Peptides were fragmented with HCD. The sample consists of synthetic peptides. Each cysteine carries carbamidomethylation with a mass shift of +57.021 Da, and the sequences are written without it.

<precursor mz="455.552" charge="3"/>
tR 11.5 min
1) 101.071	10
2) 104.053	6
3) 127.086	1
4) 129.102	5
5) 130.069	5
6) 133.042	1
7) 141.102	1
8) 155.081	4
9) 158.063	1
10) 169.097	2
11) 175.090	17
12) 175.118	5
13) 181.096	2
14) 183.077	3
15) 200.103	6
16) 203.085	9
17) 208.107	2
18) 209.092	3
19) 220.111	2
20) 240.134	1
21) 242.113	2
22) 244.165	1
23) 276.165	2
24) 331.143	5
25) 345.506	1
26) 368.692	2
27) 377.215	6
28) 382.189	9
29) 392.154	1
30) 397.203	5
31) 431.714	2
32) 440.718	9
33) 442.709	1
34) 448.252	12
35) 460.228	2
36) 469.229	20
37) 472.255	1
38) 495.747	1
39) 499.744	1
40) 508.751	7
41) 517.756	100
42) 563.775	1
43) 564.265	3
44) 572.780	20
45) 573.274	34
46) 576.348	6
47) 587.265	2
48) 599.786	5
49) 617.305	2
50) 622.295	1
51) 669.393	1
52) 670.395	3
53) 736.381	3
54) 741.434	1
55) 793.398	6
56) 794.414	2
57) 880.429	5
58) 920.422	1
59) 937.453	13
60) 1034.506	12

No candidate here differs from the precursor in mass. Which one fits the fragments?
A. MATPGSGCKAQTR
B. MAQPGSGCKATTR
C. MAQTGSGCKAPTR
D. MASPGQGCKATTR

(B)

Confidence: confident
What each peak is:
y10++ 517.756
y11-NH3++ 573.274
y9++ 469.229
y11-H2O++ 572.780
a2 175.090
y9 937.453
y4 448.252
y10 1034.506
imm. Q 101.071
y8++ 440.718
b2 203.085
y10-H2O++ 508.751
int AQ 200.103
imm. M 104.053
y5 576.348
y3 377.215
y7 793.398
y7++ 397.203
y8 880.429
b3 331.143
y1 175.118
int PG 155.081
y6 736.381
int PGS 242.113
y9-H2O++ 460.228
y12++ 617.305
y8-H2O++ 431.714
y2 276.165
y6++ 368.692
int PG-CO 127.086
y10+++ 345.506
imm. C(cam) 133.042
y9-NH3 920.422